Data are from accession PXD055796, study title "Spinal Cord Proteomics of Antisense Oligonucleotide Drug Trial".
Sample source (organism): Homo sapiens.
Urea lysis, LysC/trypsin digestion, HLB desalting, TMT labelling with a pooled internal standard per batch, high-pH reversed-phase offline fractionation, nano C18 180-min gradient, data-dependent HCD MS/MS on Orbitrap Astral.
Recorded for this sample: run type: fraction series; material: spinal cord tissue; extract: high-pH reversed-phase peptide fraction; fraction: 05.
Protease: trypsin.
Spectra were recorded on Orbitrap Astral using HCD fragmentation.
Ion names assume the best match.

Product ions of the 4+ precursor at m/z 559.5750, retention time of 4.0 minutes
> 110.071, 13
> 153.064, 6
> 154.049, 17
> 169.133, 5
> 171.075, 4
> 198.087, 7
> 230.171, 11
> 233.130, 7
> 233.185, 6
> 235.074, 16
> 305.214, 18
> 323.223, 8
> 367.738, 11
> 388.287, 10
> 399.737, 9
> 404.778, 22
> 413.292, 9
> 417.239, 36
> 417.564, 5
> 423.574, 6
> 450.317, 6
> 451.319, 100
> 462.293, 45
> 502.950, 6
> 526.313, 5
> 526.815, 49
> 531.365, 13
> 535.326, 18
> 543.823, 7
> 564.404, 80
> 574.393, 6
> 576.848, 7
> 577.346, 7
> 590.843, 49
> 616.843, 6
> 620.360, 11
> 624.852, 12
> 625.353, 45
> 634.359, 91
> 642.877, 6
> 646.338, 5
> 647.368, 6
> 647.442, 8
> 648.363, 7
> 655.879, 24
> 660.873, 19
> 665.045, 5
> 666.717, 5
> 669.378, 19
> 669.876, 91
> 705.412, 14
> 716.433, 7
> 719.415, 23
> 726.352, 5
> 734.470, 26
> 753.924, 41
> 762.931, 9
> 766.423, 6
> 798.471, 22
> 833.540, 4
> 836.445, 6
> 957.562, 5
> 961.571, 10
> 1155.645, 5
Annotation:
ion	m/z
y1	451.32
y2	564.40
y4	798.47
y4++	399.74
b2++	404.78
b3++	462.29
b4++	526.82
b5++	590.84
b6++	634.36
b7++	669.88
b8++	719.42
b9++	762.93
b10++	836.45
y3-CH4SO	647.44
y4-CH4SO	734.47
y4-CH4SO++	367.74
y5-CH4SO	833.54
b6-H2O++	625.35
b7-H2O++	660.87
b9-H2O++	753.92
internal SM[+15.9949]	235.07
whole tag	305.21
Top candidate: [+304.2071]-AK[+304.2071]DEQSAVSM[+15.9949]LK[+304.2071]
Match confidence: 99%
Formula: C78[13C]21H170N18[15N]6O30S | Precursor mass error: -2.4 ppm | Protein match: Spectrin beta chain, non-erythrocytic 1 (SPTBN1, Q01082) | Protein positions: 1621-1632 | Organism: Homo sapiens | Order not shown by the fragments: A1-K2